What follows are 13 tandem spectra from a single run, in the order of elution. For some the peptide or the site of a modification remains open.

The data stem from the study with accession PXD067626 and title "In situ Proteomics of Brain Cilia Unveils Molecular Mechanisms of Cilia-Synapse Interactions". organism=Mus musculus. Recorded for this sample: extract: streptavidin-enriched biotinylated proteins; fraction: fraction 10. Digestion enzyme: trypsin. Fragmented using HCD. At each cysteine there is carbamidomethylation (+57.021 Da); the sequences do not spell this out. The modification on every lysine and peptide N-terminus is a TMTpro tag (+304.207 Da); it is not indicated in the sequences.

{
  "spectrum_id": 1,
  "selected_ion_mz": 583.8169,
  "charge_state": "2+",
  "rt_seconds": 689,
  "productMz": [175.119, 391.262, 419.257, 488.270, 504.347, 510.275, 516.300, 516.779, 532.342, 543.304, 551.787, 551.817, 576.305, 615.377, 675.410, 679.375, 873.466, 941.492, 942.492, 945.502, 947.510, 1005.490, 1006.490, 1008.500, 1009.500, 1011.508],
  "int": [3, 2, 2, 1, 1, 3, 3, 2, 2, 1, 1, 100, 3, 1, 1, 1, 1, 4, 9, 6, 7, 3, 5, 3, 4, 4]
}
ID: NLM[Oxidation]NQAR 55%; alternatively none of these 45%
Peak annotations: {"precursor-CH4SO^2+": 551.817, "y1": 175.119, "a1": 391.262, "b1": 419.257, "b2": 532.342, "b3-CH4SO": 615.377, "b3": 679.375, "a2": 504.347}

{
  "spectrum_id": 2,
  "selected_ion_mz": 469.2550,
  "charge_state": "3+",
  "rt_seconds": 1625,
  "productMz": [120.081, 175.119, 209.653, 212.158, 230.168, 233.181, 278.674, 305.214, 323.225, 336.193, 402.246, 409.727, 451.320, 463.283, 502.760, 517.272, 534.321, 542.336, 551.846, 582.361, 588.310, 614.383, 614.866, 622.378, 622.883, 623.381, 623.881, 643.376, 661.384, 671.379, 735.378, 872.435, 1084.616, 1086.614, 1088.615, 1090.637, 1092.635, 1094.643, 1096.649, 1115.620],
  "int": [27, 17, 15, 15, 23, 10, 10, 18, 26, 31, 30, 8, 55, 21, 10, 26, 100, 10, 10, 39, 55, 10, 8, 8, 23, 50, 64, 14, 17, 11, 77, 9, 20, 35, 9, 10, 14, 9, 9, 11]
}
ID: SAAHFADVAGR 99%
Mass error: -0.2 ppm | Matched intensity: 46% | Cleavage: one end was not made by the enzyme | Order not fixed by the main ion series: S1-A2, V8-G10
Peak annotations: {"b3": 534.321, "y7": 735.378, "y6": 588.310, "b4^2+": 336.193, "y4": 402.246, "imm F": 120.081, "y5": 517.272, "b2": 463.283, "whole tag": 305.214, "y1": 175.119, "b4": 671.379, "b7^2+": 502.760, "y8": 872.435, "b5^2+": 409.727}

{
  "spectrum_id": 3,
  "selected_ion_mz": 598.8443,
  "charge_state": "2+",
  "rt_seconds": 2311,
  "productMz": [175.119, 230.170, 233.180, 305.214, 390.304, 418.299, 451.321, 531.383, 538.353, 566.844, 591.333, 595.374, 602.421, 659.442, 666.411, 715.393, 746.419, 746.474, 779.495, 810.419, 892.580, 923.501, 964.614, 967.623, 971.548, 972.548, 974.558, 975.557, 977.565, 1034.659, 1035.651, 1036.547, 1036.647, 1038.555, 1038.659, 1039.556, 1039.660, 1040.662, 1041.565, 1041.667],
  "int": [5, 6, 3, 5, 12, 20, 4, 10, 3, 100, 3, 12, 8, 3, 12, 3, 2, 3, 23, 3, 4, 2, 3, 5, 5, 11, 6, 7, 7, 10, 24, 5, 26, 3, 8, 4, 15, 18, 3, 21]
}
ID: IMGGM[Oxidation]IVR 60%; alternatively IM[Oxidation]GGMIVR 10%; alternatively none of these 30%
The site of the modification is ambiguous.
Peak annotations under the best match: {"precursor-CH4SO^2+": 566.844, "b1": 418.299, "a1": 390.304, "y1": 175.119, "whole tag": 305.214, "b5": 810.419, "y7-CH4SO": 715.393, "y5": 591.333, "b5-CH4SO": 746.419, "b6": 923.501}

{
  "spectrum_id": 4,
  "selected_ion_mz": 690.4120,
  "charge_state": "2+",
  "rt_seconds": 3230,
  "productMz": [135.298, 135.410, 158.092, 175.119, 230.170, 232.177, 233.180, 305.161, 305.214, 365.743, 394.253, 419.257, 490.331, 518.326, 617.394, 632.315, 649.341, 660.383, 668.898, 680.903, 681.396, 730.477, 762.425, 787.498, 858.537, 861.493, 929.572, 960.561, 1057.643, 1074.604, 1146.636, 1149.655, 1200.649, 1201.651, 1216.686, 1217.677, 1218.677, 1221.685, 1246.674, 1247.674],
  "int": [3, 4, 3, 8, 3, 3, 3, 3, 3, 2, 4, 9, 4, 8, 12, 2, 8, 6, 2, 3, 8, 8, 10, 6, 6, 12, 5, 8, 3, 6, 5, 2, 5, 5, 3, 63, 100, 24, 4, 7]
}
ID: NVVLGAAQFR selected as M+1 99%
Matched intensity: 33% | Order not fixed by the main ion series: Q8-F9
Peak annotations: {"b3": 617.394, "y8": 861.493, "y7": 762.425, "b1": 419.257, "precursor-NH3^2+": 681.396, "b2": 518.326, "y9": 960.561, "b4": 730.477, "y1": 175.119, "y6": 649.341, "b6": 858.537, "b5": 787.498, "b7": 929.572, "a2": 490.331, "y1-NH3": 158.092, "whole tag": 305.214, "y2-NH3": 305.161, "precursor-H2O^2+": 680.903, "y6-NH3": 632.315}

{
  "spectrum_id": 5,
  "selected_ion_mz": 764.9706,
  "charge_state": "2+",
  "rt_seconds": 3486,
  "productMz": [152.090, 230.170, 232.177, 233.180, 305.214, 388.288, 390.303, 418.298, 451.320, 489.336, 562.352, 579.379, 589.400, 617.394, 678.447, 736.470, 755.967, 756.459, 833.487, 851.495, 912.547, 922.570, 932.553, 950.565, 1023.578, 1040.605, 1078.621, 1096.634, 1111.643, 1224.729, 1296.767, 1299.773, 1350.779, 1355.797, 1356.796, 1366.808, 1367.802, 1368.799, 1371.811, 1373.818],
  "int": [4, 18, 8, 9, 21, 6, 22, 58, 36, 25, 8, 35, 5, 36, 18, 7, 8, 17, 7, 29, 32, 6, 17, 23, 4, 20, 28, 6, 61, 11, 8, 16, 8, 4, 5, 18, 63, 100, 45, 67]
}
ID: IAQFSVQK 99%
Mass error: -0.2 ppm | Matched intensity: 56% | Cleavage: one end was not made by the enzyme | Order not fixed by the main ion series: F4-S5
Peak annotations: {"y7": 1111.643, "b1": 418.298, "y1": 451.320, "b3": 617.394, "y2": 579.379, "y5": 912.547, "b5": 851.495, "b7": 1078.621, "b2": 489.336, "b6": 950.565, "a1": 390.303, "whole tag": 305.214, "y6": 1040.605, "y3": 678.447, "precursor-NH3^2+": 756.459, "b6-H2O": 932.553, "precursor-H2O^2+": 755.967, "y2-NH3": 562.352, "b5-H2O": 833.487, "a6": 922.570, "a3": 589.400, "y6-NH3": 1023.578}

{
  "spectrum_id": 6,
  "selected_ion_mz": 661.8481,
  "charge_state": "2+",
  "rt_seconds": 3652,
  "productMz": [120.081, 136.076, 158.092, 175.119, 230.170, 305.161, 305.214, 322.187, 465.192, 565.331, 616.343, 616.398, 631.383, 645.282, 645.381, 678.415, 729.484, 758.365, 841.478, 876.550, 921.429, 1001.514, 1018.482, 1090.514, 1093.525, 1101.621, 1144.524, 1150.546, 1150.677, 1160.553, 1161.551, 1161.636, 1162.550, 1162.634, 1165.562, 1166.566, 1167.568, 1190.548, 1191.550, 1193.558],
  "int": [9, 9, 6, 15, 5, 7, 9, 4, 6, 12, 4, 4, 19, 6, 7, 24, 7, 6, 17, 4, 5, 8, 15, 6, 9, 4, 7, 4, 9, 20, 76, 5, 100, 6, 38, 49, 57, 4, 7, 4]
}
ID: PYLYCFR 99%
Mass error: +0.2 ppm | Matched intensity: 23% | Order not fixed by the main ion series: none
Peak annotations: {"b3": 678.415, "b4": 841.478, "y1": 175.119, "b2": 565.331, "imm F": 120.081, "imm Y": 136.076, "whole tag": 305.214, "b5": 1001.514, "y2-NH3": 305.161, "y4": 645.282, "y3-NH3": 465.192, "y1-NH3": 158.092, "y5": 758.365, "y6": 921.429, "y2": 322.187}

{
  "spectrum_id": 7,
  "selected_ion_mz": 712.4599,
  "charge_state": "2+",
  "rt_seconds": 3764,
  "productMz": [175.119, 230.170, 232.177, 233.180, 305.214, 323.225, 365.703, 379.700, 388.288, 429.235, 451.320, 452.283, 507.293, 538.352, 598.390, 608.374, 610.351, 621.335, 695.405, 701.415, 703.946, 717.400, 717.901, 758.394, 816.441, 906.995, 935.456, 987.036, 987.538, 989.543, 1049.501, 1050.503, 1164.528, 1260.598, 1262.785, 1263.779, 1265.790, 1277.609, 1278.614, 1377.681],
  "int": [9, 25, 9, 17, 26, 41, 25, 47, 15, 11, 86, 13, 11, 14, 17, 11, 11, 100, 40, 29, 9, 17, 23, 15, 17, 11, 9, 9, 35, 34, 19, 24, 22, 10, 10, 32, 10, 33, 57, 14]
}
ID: unknown

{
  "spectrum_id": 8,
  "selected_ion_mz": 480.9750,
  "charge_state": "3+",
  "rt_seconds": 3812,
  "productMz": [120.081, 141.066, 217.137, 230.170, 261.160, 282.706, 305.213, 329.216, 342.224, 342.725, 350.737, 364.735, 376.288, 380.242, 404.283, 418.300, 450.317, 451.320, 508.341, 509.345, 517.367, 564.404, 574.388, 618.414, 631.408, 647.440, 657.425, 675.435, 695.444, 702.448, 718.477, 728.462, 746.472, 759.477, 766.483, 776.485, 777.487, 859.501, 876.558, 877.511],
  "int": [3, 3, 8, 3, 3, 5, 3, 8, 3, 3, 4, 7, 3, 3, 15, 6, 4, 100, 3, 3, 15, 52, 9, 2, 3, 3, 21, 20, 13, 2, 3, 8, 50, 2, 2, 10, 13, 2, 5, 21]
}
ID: VIGTAMIK 99%
Mass error: +0.0 ppm | Matched intensity: 77% | Order not fixed by the main ion series: none
Peak annotations: {"y1": 451.320, "y2": 564.404, "b5": 746.472, "b6": 877.511, "b4-H2O": 657.425, "b4": 675.435, "b1": 404.283, "b2": 517.367, "y3": 695.444, "b3": 574.388, "b5-H2O": 728.462, "y2^2+": 282.706, "whole tag": 305.213, "a5": 718.477, "a4": 647.440, "a1": 376.288, "b6-H2O": 859.501, "y4": 766.483}

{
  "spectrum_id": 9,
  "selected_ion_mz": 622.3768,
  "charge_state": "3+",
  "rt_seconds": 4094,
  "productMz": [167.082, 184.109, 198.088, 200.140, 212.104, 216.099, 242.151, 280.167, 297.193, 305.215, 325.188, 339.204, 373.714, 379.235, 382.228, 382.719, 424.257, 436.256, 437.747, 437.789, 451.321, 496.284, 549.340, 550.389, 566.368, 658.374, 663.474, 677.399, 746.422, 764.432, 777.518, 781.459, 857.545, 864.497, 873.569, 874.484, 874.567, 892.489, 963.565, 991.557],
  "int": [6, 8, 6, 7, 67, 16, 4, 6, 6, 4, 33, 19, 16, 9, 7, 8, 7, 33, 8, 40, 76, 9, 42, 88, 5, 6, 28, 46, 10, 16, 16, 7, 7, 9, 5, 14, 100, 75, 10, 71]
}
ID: MLQSQVPNIVK 99%
Mass error: -0.8 ppm | Matched intensity: 87% | Cleavage: one end was not made by the enzyme | Order not fixed by the main ion series: none
Peak annotations: {"y5": 874.567, "y2": 550.389, "y1": 451.321, "b5": 892.489, "b6": 991.557, "int PN": 212.104, "b3": 677.399, "b2": 549.340, "y5^2+": 437.789, "int QVP": 325.188, "b1": 436.256, "y3": 663.474, "b4": 764.432, "y4": 777.518, "int QS": 216.099, "b5-H2O": 874.484, "b4-H2O": 746.422, "a6": 963.565, "a5": 864.497, "int PN-CO": 184.109, "y5-NH3": 857.545, "int VPNI": 424.257, "int QS-H2O": 198.088, "whole tag": 305.215, "int LQ": 242.151}

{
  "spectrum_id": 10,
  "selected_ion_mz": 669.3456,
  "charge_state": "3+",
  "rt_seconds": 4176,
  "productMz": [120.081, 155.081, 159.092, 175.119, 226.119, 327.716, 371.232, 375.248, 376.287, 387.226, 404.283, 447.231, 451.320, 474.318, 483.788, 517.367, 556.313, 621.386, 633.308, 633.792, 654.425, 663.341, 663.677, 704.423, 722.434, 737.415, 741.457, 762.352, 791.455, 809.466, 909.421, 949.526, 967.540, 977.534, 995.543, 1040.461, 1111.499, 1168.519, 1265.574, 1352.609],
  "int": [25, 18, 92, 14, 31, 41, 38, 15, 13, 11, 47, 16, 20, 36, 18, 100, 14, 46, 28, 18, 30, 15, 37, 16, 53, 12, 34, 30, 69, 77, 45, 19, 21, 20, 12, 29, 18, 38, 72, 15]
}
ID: VLHSPGAMFEWGSQR 99%
Mass error: -0.7 ppm | Matched intensity: 62% | Cleavage: one end was not made by the enzyme | Order not fixed by the main ion series: G12-Q14
Peak annotations: {"b2": 517.367, "imm W": 159.092, "y11": 1265.574, "b1": 404.283, "y7": 909.421, "b3^2+": 327.716, "y10": 1168.519, "b4^2+": 371.232, "b4": 741.457, "int PGA": 226.119, "y6": 762.352, "b3": 654.425, "y8": 1040.461, "y5": 633.308, "imm F": 120.081, "y9": 1111.499, "int PG": 155.081, "b7^2+": 483.788, "y4": 447.231, "y12": 1352.609, "precursor-H2O^3+": 663.341, "y1": 175.119, "a1": 376.287}

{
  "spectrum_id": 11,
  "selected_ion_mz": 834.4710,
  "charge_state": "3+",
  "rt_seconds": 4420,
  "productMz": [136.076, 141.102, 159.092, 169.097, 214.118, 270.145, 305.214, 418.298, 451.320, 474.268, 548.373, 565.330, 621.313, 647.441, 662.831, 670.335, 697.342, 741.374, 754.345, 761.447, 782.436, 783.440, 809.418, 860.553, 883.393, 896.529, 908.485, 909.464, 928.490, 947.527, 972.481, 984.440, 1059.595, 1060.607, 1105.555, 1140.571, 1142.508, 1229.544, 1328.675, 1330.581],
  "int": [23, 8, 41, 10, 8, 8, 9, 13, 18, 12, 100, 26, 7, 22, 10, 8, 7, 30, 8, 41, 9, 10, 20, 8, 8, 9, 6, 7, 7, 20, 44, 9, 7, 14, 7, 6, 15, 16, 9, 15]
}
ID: PYPM[Oxidation]YPATTSLVNVVPK 60%; alternatively PYP[Oxidation]MYPATTSLVNVVPK 40%
The site of the modification is ambiguous.
Peak annotations under the best match: {"y2": 548.373, "b5": 972.481, "b2": 565.330, "imm Y": 136.076, "y3": 647.441, "b4": 809.418, "y1": 451.320, "int PA": 169.097, "whole tag": 305.214, "y5": 860.553, "int PAT": 270.145, "int PA-CO": 141.102, "int VN": 214.118, "b5-CH4SO": 908.485, "b7": 1140.571}

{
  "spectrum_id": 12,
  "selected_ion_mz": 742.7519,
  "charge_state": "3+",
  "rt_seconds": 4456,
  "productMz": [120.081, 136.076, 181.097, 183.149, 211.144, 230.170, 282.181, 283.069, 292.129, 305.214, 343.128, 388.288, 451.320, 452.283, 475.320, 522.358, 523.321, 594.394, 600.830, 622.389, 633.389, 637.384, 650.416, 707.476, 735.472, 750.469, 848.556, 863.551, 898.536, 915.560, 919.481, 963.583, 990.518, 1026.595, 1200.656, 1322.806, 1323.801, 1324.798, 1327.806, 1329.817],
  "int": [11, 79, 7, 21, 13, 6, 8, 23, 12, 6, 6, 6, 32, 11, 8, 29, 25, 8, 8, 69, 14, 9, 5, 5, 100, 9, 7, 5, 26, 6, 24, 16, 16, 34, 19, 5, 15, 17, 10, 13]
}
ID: FAVLYQPLAGN[Ammonia-loss]DQAK 70%; alternatively none of these 30%
Peak annotations: {"b4": 735.472, "imm Y": 136.076, "b3": 622.389, "b6": 1026.595, "y1": 451.320, "y2": 522.358, "b5": 898.536, "b2": 523.321, "y6": 919.481, "int PL-CO": 183.149, "y9": 1200.656, "y7": 990.518, "y3-NH3": 633.389, "int PL": 211.144, "int YQ": 292.129, "b1": 452.283, "imm F": 120.081, "y9^2+": 600.830, "a3": 594.394, "int PLA": 282.181, "whole tag": 305.214, "y3": 650.416, "a4": 707.476}

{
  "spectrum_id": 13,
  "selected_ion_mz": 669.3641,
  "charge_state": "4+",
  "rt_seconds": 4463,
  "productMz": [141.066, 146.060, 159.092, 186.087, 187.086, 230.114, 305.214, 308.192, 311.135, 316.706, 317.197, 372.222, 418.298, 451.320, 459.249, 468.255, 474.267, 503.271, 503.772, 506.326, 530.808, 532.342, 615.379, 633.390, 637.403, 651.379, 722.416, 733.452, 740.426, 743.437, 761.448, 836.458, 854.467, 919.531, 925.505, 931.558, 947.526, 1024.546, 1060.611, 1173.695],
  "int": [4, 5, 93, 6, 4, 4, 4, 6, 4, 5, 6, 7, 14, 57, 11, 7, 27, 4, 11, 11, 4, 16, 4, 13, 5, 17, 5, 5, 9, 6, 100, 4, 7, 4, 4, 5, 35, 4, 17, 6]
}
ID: INTQWLLTSGTTEANAW[Dioxidation]K 65%; alternatively none of these 35%
Peak annotations: {"b4": 761.448, "imm W": 159.092, "y1": 451.320, "b5": 947.526, "b6": 1060.611, "y2-H2O": 651.379, "b2": 532.342, "b1": 418.298, "b3": 633.390, "y3": 740.426, "y4": 854.467, "b7": 1173.695, "int AN": 186.087, "b4-H2O": 743.437, "a4": 733.452, "y3-H2O": 722.416, "y5": 925.505, "a5": 919.531, "int TQ": 230.114, "whole tag": 305.214, "y4-H2O": 836.458, "b3-H2O": 615.379}